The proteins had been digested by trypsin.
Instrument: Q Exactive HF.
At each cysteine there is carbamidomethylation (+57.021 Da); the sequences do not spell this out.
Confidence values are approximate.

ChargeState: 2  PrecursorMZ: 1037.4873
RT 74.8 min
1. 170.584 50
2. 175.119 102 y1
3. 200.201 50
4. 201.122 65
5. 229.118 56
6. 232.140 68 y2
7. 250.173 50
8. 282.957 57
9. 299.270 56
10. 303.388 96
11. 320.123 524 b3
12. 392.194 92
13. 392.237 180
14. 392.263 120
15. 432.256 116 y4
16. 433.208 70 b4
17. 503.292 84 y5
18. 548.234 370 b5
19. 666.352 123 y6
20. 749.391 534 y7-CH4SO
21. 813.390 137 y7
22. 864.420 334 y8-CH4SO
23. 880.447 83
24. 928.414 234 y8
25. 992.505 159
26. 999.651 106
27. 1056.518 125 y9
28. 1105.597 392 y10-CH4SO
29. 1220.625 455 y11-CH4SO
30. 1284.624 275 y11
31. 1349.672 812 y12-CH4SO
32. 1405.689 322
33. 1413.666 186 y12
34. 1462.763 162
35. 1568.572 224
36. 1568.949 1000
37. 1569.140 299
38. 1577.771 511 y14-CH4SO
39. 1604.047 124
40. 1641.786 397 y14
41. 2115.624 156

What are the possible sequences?
DGFIDIEDLKDM(ox)YASLGR, probability 0.99

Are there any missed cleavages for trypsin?
1, on the C-terminal side of K10.

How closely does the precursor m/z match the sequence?
The calculated m/z equals 1037.4935; accordingly, the error equals -6.0 ppm.

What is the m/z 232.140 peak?
m/z 232.140, ion y2, the last 2 residues (GR), charge 1+.

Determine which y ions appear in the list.
y1, y2, y4, y5, y6, y7, y8, y9, y11, y12 and y14.